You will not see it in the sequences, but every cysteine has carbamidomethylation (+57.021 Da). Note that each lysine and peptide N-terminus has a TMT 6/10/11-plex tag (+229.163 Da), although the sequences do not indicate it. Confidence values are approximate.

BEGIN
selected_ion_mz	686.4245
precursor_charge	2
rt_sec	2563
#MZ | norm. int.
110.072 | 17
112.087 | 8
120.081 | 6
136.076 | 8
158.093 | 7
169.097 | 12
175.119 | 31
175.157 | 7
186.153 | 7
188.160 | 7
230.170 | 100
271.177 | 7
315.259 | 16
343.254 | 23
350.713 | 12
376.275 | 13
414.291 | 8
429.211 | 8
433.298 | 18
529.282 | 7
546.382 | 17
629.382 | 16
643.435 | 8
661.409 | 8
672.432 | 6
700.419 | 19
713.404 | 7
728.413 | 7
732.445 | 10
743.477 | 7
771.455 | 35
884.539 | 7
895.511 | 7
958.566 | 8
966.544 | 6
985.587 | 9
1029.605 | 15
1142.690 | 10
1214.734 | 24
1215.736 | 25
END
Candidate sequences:
#1 LATNAAITVLR	0.99
PTMs: only the fixed ones | Chemical formula: C58[13C]4H111N16[15N]O17 | Calculated monoisotopic mass: 1370.8448 Da | Precursor mass error: -7.6 ppm | Intensity explained: 55% | Cleavages seen: 8 of 10 | From protein: T-complex protein 1 subunit theta isoform X1 (cct8, A0ACD6B7F7) | Position in protein: 510-520 | Organism: Danio rerio | Neutral mass: 1370.834 Da | Stretches of unproven order: T3-N4, V9-L10
Peak labels:
  175.12 y1+
  743.48 y7+
  958.57 y9+
  1029.61 y10+
  343.25 b1+
  414.29 b2+
  629.38 b4+
  700.42 b5+
  771.46 b6+
  884.54 b7+
  985.59 b8+
  158.09 y1-NH3+
  271.18 y2-NH3+
  315.26 a1+
  112.09 imm(R-NH3)
  230.17 cleaved tag

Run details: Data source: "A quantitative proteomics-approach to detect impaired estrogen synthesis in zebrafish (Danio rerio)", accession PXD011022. The sample derives from Danio rerio. Sample conditions: material: testis; time: 21 days exposure. The peptides result from digestion with trypsin. The data come from Q Exactive.